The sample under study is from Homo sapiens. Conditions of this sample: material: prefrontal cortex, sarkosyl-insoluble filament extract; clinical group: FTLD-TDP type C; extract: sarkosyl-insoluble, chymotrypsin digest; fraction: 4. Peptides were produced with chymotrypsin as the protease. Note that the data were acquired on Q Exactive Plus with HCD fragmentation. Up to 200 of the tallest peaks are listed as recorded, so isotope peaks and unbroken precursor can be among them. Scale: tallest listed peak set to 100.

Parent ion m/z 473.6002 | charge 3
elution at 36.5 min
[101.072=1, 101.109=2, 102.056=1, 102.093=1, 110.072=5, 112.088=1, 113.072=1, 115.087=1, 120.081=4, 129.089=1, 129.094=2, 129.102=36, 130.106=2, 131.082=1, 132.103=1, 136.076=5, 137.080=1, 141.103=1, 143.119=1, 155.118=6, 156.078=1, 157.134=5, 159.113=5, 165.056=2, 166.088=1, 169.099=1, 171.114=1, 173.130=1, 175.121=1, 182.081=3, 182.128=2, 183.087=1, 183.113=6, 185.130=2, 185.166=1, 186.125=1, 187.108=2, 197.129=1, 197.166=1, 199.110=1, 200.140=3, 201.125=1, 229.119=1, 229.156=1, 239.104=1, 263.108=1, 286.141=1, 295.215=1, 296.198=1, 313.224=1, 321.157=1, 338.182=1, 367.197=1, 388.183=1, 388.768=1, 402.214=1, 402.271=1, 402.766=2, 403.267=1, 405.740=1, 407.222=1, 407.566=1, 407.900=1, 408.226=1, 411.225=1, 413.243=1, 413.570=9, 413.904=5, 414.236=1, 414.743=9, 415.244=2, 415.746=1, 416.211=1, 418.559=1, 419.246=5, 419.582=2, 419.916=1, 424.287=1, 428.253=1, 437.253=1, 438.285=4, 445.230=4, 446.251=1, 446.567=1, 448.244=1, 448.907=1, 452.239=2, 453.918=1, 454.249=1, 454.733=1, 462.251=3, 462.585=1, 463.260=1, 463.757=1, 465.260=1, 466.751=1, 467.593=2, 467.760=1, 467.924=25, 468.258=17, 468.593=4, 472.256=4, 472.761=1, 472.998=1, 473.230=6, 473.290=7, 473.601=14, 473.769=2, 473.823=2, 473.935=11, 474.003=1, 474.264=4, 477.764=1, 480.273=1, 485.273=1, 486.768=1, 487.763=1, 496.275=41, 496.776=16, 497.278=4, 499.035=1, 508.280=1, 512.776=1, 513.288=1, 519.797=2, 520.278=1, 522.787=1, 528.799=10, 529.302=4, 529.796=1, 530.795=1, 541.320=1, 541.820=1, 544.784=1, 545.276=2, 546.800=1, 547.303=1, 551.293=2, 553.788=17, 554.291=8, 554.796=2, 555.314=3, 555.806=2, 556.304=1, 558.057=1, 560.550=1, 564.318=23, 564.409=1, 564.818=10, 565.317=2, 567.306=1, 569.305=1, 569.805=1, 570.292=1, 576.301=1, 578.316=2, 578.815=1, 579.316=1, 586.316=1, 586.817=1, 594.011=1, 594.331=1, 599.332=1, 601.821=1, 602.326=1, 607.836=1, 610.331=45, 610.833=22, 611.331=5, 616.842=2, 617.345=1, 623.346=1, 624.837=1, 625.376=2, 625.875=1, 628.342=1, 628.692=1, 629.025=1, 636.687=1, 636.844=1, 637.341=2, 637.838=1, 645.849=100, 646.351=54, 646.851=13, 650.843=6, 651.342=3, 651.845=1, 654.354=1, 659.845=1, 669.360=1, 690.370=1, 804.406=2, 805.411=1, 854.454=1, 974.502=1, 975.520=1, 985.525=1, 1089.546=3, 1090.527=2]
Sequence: KAIDGLNRNVRY (very high)
Mass error: -0.2 ppm; Share of listed intensity explained: 61%; Cleavages seen: 10 of 11; Precursor neutral mass: 1417.779 Da
Peak assignments: 101.109 = a1 | 112.088 = immonium R-NH3 | 136.076 = immonium Y | 137.080 = immonium Y iso1 | 143.119 = internal GL-CO | 157.134 = internal AI-CO | 171.114 = internal GL | 182.081 = y1 | 182.128 = b2-H2O | 183.087 = y1 iso1 | 183.113 = b2-NH3 | 185.130 = internal AI | 200.140 = b2 | 201.125 = internal ID-CO | 229.119 = internal ID | 286.141 = internal IDG | 295.215 = b3-H2O | 296.198 = b3-NH3 | 313.224 = b3 | 321.157 = y2-NH3 | 338.182 = y2 | 407.222 = y10+++ | 411.225 = y6++ | 428.253 = b4 | 437.253 = y3 | 467.593 = parent-H2O+++ | 467.760 = y7++ | 467.924 = parent-NH3+++ | 468.258 = parent-NH3+++ iso1 | 468.593 = parent-NH3+++ iso2 | 473.601 = parent+++ | 473.935 = parent+++ iso1 | 485.273 = b5 | 487.763 = y8-NH3++ | 496.275 = y8++ | 496.776 = y8++ iso1 | 497.278 = y8++ iso2 | 544.784 = y9-H2O++ | 545.276 = y9-NH3++ | 551.293 = y4 | 553.788 = y9++ | 554.291 = y9++ iso1 | 554.796 = y9++ iso2 | 601.821 = y10-NH3++ | 602.326 = y10-NH3++ iso1 | 610.331 = y10++ | 610.833 = y10++ iso1 | 611.331 = y10++ iso2 | 636.844 = y11-H2O++ | 637.341 = y11-NH3++ | 637.838 = y11-NH3++ iso1 | 645.849 = y11++ | 646.351 = y11++ iso1 | 646.851 = y11++ iso2 | 690.370 = y5-NH3 | 804.406 = y6-NH3 | 805.411 = y6-NH3 iso1 | 1089.546 = y9-NH3